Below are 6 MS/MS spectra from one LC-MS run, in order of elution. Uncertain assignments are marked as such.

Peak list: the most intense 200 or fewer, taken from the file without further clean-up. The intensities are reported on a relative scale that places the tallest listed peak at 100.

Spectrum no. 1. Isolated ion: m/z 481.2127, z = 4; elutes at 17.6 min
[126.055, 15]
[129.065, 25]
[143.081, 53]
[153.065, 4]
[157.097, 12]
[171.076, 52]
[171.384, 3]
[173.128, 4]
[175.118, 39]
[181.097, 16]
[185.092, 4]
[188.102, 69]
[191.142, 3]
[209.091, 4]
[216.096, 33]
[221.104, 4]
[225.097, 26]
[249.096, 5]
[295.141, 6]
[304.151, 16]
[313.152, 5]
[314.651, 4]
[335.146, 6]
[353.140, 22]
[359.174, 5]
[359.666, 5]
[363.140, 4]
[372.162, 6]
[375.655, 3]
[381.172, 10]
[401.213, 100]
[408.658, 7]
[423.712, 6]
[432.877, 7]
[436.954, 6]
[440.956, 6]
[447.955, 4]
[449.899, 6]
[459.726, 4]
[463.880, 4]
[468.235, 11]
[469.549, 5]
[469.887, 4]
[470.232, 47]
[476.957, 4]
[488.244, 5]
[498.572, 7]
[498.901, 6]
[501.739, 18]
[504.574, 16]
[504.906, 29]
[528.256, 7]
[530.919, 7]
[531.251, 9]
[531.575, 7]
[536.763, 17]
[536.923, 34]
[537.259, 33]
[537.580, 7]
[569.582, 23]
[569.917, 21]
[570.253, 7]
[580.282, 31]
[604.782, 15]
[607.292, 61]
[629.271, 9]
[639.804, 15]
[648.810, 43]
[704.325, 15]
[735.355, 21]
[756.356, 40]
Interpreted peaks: 175.118 is y1 | 401.213 is y3 | 353.140 is y5++ | 629.271 is y10++ | 569.582 is y14+++ | 216.096 is b2 | 313.152 is b3 | 470.232 is y4-H3PO4 | 607.292 is y5-H3PO4 | 304.151 is y5-H3PO4++ | 735.355 is y6-H3PO4 | 408.658 is y6-NH3++ | 468.235 is y8-H3PO4++ | 536.763 is y9-H3PO4++ | 580.282 is y10-H3PO4++ | 648.810 is y11-H3PO4++ | 756.356 is y13-H3PO4++ | 295.141 is b3-H2O | 188.102 is a2 | 476.957 is precursor-NH3++++ | 157.097 is PS-CO internal | 185.092 is PS internal | 225.097 is HS internal | 569.917 is y14+++ iso1 | 570.253 is y14+++ iso2
What it could be:
1. NTPSQHSHSIQHS(ph)PER (0.99)

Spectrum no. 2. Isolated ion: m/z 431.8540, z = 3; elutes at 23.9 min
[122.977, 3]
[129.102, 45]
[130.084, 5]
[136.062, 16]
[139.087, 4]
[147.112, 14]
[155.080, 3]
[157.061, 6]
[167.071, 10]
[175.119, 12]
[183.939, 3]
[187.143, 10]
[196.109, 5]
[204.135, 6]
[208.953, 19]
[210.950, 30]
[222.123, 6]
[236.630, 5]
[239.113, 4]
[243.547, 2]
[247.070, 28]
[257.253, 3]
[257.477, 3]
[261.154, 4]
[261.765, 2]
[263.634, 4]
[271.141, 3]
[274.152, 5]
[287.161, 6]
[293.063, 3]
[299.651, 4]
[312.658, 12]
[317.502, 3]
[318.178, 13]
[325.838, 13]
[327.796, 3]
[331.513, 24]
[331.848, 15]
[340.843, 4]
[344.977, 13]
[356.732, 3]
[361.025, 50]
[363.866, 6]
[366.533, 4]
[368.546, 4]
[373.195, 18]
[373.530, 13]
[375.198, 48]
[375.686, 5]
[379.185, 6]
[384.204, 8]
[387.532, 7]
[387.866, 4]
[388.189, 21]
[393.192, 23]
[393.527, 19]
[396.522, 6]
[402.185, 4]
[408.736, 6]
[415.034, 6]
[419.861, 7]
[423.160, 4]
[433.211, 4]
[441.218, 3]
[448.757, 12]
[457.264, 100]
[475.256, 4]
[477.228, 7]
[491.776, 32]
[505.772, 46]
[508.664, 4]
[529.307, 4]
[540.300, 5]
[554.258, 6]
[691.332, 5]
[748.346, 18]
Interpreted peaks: 147.112 is y1 | 204.135 is y2 | 261.154 is y3 | 318.178 is y4 | 375.198 is y5 | 236.630 is y6++ | 554.258 is b5 | 129.102 is y1-H2O | 271.141 is y7-H3PO4++ | 423.160 is b4-H2O
What it could be:
1. SDHTLTS(ph)PGGGGK (0.75)
2. SDHTLT(ph)SPGGGGK (0.15)
The doubt is over which residue is modified.

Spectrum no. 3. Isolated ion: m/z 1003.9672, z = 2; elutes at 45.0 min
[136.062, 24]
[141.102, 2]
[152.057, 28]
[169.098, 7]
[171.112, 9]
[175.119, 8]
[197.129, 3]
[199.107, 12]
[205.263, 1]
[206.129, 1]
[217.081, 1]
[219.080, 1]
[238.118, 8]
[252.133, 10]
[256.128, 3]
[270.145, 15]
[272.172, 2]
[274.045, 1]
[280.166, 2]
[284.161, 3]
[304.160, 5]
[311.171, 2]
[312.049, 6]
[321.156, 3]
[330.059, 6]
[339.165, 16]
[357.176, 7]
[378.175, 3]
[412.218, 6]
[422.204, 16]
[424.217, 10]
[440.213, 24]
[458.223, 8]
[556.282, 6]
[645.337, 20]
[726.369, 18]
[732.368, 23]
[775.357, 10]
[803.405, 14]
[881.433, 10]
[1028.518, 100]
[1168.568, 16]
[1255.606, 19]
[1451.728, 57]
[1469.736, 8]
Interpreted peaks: 175.119 is y1 | 304.160 is y2 | 645.337 is y5 | 732.368 is y6 | 803.405 is y7 | 1028.518 is y9 | 775.357 is y14++ | 199.107 is b2 | 270.145 is b3 | 357.176 is b4 | 458.223 is b5 | 556.282 is y10-H3PO4++ | 1168.568 is y11-H3PO4 | 1255.606 is y12-H3PO4 | 1451.728 is y14-H3PO4 | 726.369 is y14-H3PO4++ | 252.133 is b3-H2O | 339.165 is b4-H2O | 440.213 is b5-H2O | 881.433 is b10-H3PO4 | 171.112 is a2 | 141.102 is PA-CO internal | 169.098 is PA internal | 197.129 is PV internal | 238.118 is PAS-H2O internal | 256.128 is PAS internal | 284.161 is PVS internal
What it could be:
1. TPASTPVSGT(ph)PQASPMIER (0.95)

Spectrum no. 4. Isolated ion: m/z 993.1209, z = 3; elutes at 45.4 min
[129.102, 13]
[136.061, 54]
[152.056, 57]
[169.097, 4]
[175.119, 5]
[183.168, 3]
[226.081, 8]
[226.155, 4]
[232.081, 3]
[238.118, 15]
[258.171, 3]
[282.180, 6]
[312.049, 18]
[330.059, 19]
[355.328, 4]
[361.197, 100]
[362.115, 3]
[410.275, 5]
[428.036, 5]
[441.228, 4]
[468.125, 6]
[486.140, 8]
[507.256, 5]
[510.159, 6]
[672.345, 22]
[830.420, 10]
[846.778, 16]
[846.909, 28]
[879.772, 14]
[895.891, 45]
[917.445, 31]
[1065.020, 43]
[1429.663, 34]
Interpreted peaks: 175.119 is y1 | 361.197 is y2 | 672.345 is y5 | 830.420 is y7 | 917.445 is y8 | 1429.663 is y13 | 895.891 is y16++ | 510.159 is b5 | 846.909 is y16-H3PO4++ | 1065.020 is y20-H3PO4++ | 169.097 is PA internal | 226.155 is KP internal | 282.180 is PAL internal | 410.275 is PALK internal
What it could be:
1. SSS(ph)PALKPKPNPPS(ph)PENTASSAPVDWR (0.50)
2. S(ph)SSPALKPKPNPPS(ph)PENTASSAPVDWR (0.20)
3. SS(ph)SPALKPKPNPPS(ph)PENTASSAPVDWR (0.15)
4. something else (0.15)
The doubt is over which residue is modified.

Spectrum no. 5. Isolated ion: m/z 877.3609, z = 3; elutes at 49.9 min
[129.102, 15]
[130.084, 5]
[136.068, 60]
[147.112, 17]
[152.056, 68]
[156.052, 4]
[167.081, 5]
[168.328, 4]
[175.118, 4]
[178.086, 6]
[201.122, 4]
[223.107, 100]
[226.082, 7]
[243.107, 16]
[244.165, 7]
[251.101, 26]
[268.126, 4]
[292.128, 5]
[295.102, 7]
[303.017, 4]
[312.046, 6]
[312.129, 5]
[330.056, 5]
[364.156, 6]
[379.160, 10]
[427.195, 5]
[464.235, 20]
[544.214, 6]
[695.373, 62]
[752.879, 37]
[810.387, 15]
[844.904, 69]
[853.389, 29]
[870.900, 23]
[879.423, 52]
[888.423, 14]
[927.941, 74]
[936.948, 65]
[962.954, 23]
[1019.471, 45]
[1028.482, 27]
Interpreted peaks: 147.112 is y1 | 464.235 is y4 | 853.389 is y7 | 427.195 is y7++ | 695.373 is y12++ | 752.879 is y13++ | 810.387 is y14++ | 251.101 is b2 | 379.160 is b3 | 129.102 is y1-H2O | 130.084 is y1-NH3 | 844.904 is y15-H3PO4++ | 888.423 is y16-H3PO4++ | 936.948 is y17-H3PO4++ | 223.107 is a2 | 243.107 is QN internal | 292.128 is YQ internal
What it could be:
1. SYQNS(ph)PSS(ph)DDGIRPLPEYSTEK (0.85)
2. SYQNS(ph)PS(ph)SDDGIRPLPEYSTEK (0.10)
The doubt is over which residue is modified.

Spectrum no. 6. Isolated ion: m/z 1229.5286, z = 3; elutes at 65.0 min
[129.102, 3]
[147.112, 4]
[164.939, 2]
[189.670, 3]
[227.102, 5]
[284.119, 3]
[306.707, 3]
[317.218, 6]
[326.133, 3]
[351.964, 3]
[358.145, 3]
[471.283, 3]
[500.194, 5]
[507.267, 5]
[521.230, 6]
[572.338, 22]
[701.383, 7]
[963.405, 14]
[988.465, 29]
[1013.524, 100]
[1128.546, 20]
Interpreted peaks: none
What it could be: unassigned

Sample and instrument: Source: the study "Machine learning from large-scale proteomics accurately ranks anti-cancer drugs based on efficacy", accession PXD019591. The sample was obtained from Homo sapiens. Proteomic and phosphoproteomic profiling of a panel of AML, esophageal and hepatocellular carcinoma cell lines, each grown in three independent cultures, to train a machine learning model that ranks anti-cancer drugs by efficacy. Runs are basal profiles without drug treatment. Sample conditions: material: cancer cell line. Protease for the digest: trypsin. Instrument: Q Exactive Plus.